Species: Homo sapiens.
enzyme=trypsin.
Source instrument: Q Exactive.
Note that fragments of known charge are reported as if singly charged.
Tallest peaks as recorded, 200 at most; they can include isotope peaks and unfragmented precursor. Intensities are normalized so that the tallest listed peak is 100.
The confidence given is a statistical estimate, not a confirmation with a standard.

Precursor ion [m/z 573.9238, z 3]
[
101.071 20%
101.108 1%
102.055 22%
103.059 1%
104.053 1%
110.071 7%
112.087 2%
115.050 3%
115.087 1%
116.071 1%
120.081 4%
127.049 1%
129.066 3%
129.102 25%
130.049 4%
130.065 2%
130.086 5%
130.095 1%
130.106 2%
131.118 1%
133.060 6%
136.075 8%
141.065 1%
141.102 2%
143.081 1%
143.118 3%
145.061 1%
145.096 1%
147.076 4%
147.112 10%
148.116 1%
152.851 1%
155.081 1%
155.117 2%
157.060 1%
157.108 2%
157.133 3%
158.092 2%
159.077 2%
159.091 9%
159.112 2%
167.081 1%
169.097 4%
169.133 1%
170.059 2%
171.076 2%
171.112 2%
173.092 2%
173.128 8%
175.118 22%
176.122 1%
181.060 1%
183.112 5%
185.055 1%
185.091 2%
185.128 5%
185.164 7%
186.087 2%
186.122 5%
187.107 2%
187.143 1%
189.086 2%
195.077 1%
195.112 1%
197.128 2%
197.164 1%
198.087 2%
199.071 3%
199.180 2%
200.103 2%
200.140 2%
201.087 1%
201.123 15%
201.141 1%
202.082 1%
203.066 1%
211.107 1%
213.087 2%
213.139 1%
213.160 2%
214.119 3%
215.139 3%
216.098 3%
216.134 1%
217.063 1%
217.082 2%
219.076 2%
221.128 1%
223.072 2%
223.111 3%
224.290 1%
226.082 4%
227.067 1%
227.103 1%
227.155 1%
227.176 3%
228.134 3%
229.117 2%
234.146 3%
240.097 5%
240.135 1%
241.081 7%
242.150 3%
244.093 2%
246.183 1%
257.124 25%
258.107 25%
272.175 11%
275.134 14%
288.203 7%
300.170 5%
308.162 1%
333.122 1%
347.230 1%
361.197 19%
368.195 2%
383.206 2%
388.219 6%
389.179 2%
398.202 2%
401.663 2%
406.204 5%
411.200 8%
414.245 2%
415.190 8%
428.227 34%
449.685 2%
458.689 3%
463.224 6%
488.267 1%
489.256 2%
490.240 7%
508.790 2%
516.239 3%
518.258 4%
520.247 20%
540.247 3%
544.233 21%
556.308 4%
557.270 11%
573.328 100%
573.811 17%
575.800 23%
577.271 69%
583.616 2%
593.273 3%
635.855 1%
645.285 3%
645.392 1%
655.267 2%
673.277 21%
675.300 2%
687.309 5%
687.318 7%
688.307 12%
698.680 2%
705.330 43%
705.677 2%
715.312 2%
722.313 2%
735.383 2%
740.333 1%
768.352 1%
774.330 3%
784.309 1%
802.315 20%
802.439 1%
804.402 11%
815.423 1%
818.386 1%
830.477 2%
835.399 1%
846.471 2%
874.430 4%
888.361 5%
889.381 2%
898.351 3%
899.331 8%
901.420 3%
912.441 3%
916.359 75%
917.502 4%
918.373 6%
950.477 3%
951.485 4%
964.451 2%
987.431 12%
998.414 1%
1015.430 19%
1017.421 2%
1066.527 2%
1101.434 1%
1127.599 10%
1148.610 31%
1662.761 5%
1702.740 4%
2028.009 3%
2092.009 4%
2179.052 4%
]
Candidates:
- REEEEENVQSEWR: 99%
Chemical formula: C70H106N22O29 | Intensity explained: 40% | Protein match: Supervillin (SVIL, O95425) | Residues: 1870-1882 | Organism: Homo sapiens | Precursor neutral mass: 1718.750 Da | Residues whose order the peaks leave open: R1-E3
Peak labels:
m/z 175.118: y(1)
m/z 361.197: y(2)
m/z 490.240: y(3)
m/z 577.271: y(4)
m/z 705.330: y(5)
m/z 804.402: y(6)
m/z 415.190: b(3)
m/z 544.233: b(4)
m/z 673.277: b(5)
m/z 802.315: b(6)
m/z 401.663: b(6)^2
m/z 916.359: b(7)
m/z 458.689: b(7)^2
m/z 1015.430: b(8)
m/z 157.108: y(1)-H2O
m/z 158.092: y(1)-NH3
m/z 687.318: y(5)-H2O
m/z 688.307: y(5)-NH3
m/z 901.420: y(7)-NH3
m/z 655.267: b(5)-H2O
m/z 784.309: b(6)-H2O
m/z 898.351: b(7)-H2O
m/z 899.331: b(7)-NH3
m/z 516.239: a(4)
m/z 645.285: a(5)
m/z 888.361: a(7)
m/z 987.431: a(8)
m/z 186.122: int(NV-CO)
m/z 189.086: int(SE-CO)
m/z 198.087: int(QS-H2O)
m/z 199.071: int(SE-H2O)
m/z 200.140: int(VQ-CO)
m/z 214.119: int(NV)
m/z 216.098: int(QS)
m/z 217.082: int(SE)
m/z 226.082: int(EN-H2O)
m/z 228.134: int(VQ)
m/z 244.093: int(EN)
m/z 101.071: immonium Q
m/z 102.055: immonium E
m/z 112.087: immonium R-NH3
m/z 159.091: immonium W
m/z 103.059: immonium E 13C
m/z 176.122: y(1) 13C